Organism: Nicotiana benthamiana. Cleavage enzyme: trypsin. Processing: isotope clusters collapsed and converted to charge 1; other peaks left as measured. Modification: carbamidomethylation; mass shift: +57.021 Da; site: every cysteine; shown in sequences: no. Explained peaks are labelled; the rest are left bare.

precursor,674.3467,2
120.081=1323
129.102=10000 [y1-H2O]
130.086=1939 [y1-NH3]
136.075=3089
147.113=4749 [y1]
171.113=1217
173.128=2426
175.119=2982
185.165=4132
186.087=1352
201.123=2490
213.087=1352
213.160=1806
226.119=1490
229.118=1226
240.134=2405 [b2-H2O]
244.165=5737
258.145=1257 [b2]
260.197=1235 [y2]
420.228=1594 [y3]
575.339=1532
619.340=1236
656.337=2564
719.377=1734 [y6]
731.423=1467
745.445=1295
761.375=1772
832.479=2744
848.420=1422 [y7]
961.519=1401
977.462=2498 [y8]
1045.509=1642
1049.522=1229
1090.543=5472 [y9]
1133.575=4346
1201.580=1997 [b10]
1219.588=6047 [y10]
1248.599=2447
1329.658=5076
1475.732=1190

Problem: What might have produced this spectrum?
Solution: KELEEEVACLK
Confidence: 0.99
Alternatives: none found

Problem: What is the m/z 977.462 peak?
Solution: The ion y8 accounts for m/z 977.462: the last 8 residues (EEEVACLK), charge 1+.

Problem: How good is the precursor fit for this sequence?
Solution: Calculated m/z 674.3449 implies an error of +2.7 ppm.

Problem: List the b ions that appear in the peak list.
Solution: b2 and b10.